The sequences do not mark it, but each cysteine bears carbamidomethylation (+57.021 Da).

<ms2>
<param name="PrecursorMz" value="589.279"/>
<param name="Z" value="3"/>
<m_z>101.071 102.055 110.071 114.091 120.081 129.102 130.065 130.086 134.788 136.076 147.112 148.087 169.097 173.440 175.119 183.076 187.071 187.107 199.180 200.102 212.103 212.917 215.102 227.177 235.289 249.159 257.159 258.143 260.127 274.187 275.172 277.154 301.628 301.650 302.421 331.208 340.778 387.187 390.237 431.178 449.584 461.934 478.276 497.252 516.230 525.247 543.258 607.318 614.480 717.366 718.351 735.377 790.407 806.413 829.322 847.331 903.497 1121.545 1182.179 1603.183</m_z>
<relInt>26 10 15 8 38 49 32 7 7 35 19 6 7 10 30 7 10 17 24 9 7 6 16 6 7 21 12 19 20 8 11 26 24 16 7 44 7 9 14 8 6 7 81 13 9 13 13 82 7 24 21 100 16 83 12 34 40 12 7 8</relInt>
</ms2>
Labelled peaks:
* 735.38 = y6
* 806.41 = y7
* 607.32 = y5
* 478.28 = y4
* 331.21 = y3
* 120.08 = immonium F
* 847.33 = b8
* 175.12 = y1
* 101.07 = immonium Q
* 717.37 = y6-H2O
* 718.35 = y6-NH3
* 258.14 = a3
* 187.11 = a2
* 215.10 = b2
* 829.32 = b8-H2O
* 257.16 = y2-NH3
* 187.07 = int DA
* 102.06 = immonium E
* 200.10 = int AQ
* 516.23 = b5
* 387.19 = b4
* 274.19 = y2
* 431.18 = int ATEE
Hits:
  VDATEESDLAQEFGVR (confidence 99%)
Monoisotopic mass: 1764.8166 Da
Explained intensity: 57%
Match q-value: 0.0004
Observed mass: 1764.815 Da
Order not fixed by the main ion series: V1-D2, A3-T4, E6-D8

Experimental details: Biological source: Xenopus laevis. Experimental condition: material: calvaria bone (frontoparietal); time: stage NF60 (metamorphic tadpole). The protease used was trypsin. Acquisition was done on Q Exactive HF-X. Note that fragments of known charge are reported as if singly charged.